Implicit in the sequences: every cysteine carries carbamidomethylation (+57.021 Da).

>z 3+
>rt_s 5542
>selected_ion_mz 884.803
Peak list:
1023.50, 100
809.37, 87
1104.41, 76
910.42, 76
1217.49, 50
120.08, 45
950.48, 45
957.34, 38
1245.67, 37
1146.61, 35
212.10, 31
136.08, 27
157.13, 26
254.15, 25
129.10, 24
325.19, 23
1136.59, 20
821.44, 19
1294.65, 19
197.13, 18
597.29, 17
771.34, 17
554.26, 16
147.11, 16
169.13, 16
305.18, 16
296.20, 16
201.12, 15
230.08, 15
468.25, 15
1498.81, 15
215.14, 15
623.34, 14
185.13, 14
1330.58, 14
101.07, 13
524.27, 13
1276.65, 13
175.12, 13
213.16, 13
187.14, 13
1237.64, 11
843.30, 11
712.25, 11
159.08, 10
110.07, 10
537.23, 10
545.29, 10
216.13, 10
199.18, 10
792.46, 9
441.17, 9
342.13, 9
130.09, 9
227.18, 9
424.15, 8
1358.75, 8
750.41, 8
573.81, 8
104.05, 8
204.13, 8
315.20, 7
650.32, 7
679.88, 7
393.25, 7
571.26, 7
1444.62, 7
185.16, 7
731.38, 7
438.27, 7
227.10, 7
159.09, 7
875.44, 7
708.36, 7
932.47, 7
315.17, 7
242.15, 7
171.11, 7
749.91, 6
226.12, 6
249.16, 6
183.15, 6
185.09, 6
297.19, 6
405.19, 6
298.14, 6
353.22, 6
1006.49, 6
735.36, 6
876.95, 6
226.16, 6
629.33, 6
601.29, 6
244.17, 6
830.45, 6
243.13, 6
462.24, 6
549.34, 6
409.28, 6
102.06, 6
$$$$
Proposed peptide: SKVTEYLEPVVLGTIITPDEYTGK (99%)
Modified residues: none
Molecular formula: C121H194N26O40
Cleavages seen: 20 of 23
Organism: Homo sapiens
Measured neutral mass: 2651.387 Da
Peaks accounted for: imm E = 102.06; y1-H2O = 129.10; y1-NH3 = 130.09; imm Y = 136.08; y1 = 147.11; int(GT) = 159.08; int(PV-CO) = 169.13; int(LG) = 171.11; int(VL-CO) = 185.16; int(TI-CO) = 187.14; int(PV) = 197.13; int(II-CO) = 199.18; int(VT) = 201.12; y2 = 204.13; int(VL) = 213.16; int(TI) = 215.14; b2 = 216.13; int(EP) = 227.10; int(II) = 227.18; int(LE) = 243.13; int(PVV) = 296.20; b3-H2O = 297.19; y3 = 305.18; b3 = 315.20; int(PDE) = 342.13; y7²⁺ = 405.19; int(PVVL) = 409.28; y4 = 468.25; b9²⁺ = 524.27; b5 = 545.29; b10²⁺ = 573.81; y5 = 597.29; b11²⁺ = 623.34; b12²⁺ = 679.88; b6 = 708.36; b14-H2O²⁺ = 749.91; b14-NH3²⁺ = 750.41; y7 = 809.37; b7 = 821.44; y8 = 910.42; b8-H2O = 932.47; b8 = 950.48; y9 = 1023.50; y10 = 1136.59; b10 = 1146.61; y11 = 1237.64; b11 = 1245.67; y12-H2O = 1276.65; y12 = 1294.65; b12 = 1358.75; b14-H2O = 1498.81

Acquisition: The sample was sourced from Homo sapiens. The sample: material: kidney tissue; method: LC-MS/MS, Q Exactive HF. The protein sample was treated with trypsin for digestion. The fragmentation method was HCD.